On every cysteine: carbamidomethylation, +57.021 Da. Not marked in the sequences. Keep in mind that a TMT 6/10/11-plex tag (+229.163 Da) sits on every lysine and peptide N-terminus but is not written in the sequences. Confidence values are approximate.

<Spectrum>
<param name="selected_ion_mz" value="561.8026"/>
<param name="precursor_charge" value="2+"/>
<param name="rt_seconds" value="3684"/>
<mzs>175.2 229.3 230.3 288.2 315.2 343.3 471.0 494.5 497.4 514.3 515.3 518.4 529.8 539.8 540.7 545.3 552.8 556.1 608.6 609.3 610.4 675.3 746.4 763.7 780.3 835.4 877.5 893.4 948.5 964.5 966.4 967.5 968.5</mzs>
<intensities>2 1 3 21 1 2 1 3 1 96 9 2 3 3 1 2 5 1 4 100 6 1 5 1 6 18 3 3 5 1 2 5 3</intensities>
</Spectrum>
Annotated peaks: 175.2 = y1 +R, 780.3 = y7, 343.3 = b1 +L, 746.4 = b5, 877.5 = b6 +M, 948.5 = b7 +A, 315.2 = a1, 552.8 = parent-H2O++
Possible sequences: {"LTCAAMAR": 0.85, "LTACAMAR": 0.05}
The peaks leave doubt about the order of one residue pair.
Modified residues: only the fixed ones
Molecular formula: C43[13C]4H84N13[15N]O13S2
Mass error: +1.6 ppm
Share of listed intensity explained: 9%
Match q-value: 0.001
Organism: Paratrimastix pyriformis

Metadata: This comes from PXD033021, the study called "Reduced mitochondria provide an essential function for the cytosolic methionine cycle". The sample comes from Paratrimastix pyriformis. Recorded for this sample: material: cells; tmt channels: differential centrifugation subcellular fractions (LOPIT). Proteolytic enzyme: trypsin. How were the spectra acquired? On Orbitrap Fusion, using CID. Fragments were measured at unit resolution, so match them within 0.5 m/z.